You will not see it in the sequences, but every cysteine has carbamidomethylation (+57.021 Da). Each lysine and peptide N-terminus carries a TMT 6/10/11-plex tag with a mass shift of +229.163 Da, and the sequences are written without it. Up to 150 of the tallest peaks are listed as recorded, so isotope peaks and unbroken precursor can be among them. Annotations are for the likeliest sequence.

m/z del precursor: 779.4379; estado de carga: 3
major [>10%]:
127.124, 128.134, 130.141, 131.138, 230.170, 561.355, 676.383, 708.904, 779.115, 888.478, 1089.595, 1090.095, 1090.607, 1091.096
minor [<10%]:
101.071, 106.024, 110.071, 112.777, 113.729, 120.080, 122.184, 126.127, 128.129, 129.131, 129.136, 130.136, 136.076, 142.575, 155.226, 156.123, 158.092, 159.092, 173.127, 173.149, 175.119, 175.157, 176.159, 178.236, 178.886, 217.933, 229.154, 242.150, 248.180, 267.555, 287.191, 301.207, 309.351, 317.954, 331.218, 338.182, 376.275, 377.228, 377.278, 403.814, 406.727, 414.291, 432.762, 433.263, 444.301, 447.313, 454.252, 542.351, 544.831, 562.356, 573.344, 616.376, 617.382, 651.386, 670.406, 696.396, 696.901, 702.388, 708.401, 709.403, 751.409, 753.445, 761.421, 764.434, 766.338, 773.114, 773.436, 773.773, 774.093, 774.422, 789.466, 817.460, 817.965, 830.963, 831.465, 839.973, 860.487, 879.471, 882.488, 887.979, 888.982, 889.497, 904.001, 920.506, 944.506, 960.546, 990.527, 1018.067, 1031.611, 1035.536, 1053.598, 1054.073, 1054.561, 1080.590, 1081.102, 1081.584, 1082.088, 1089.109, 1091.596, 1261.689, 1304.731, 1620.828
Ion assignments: [(101.071, "immonium Q"), (126.127, "reporter ion"), (127.124, "reporter ion"), (128.129, "reporter ion"), (128.134, "reporter ion"), (129.131, "reporter ion"), (129.136, "reporter ion"), (130.136, "reporter ion"), (130.141, "reporter ion"), (131.138, "reporter ion"), (230.170, "tag ion"), (331.218, "b1"), (376.275, "y1"), (377.278, "y1+i"), (444.301, "b2"), (561.355, "y3"), (562.356, "y3+i"), (573.344, "b3"), (651.386, "b7^2"), (676.383, "y4"), (696.901, "y8^2"), (702.388, "b4"), (708.904, "b8^2"), (709.403, "b8^2+i"), (761.421, "y9^2"), (773.436, "precursor-18^3"), (773.773, "precursor-18^3+i"), (774.422, "b9^2"), (789.466, "y5"), (817.965, "y10^2"), (830.963, "b10^2"), (831.465, "b10^2+i"), (879.471, "b11-18^2"), (882.488, "y11^2"), (888.478, "b11^2"), (888.982, "b11^2+i"), (920.506, "y6"), (944.506, "b6"), (1035.536, "y7")]
Rank 1: TIEELEKDMLN(deam)GQK - very strong
Modified residues: deamidation on N11 | Molecular formula: C93[13C]12H177N20[15N]3O33S | Monoisotopic mass: 2335.2913 Da | Precursor error: +0.2 ppm | Explained intensity: 48% | Cleavages seen: 12 of 13 | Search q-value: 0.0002 | Taxon: Felis catus | Observed mass: 2335.292 Da

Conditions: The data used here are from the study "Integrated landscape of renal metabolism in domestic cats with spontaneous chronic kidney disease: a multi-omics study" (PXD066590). The sample was obtained from Felis catus. Conditions of this sample: material: kidney medulla. The digestion used trypsin. Source instrument: Orbitrap Fusion Lumos.